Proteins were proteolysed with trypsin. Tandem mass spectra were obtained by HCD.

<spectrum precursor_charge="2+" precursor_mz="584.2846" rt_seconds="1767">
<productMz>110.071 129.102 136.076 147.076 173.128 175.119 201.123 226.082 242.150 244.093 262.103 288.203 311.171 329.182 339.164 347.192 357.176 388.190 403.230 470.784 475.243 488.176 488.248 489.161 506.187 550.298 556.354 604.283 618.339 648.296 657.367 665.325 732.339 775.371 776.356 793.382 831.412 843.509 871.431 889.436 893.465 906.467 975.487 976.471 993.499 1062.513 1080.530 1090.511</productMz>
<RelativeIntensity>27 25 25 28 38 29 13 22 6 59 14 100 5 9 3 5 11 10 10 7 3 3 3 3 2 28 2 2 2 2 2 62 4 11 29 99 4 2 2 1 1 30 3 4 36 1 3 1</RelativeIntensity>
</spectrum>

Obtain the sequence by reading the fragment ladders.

Given a precursor m/z of 584.2846 and a charge of 2+, the neutral mass equals 1166.555 Da.

y ladder (C-terminus first), start = water + proton (19.018):
y1 175.119: +156.101 = R
y2 288.203: +113.084 = L/I
y3 403.230: +115.027 = D
y4 550.298: +147.068 = F
y5 665.325: +115.027 = D
y6 793.382: +128.057 = Q
y7 906.467: +113.085 = L/I
y8 993.499: +87.032 = S
y9 1080.530: +87.031 = S
The last y ion falls 87.03 short of MH+, which corresponds to S

Spectrum assigned to SSSLQDFDIR (calc. 1166.557 Da). Note that the steps do not separate L from I.

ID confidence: 99%
Fragment matches: 175.119 y1; 288.203 y2; 403.230 y3; 550.298 y4; 665.325 y5; 793.382 y6; 906.467 y7; 993.499 y8; 1080.530 y9; 262.103 b3; 648.296 y5-NH3; 775.371 y6-H2O; 776.356 y6-NH3; 388.190 y6-H2O++; 889.436 y7-NH3; 975.487 y8-H2O; 976.471 y8-NH3; 488.248 y8-H2O++; 1062.513 y9-H2O; 244.093 b3-H2O; 357.176 b4-H2O; 147.076 a2; 173.128 int. SL-CO; 201.123 int. SL; 242.150 int. LQ; 311.171 int. SLQ-H2O; 329.182 int. SLQ; 506.187 int. QDFD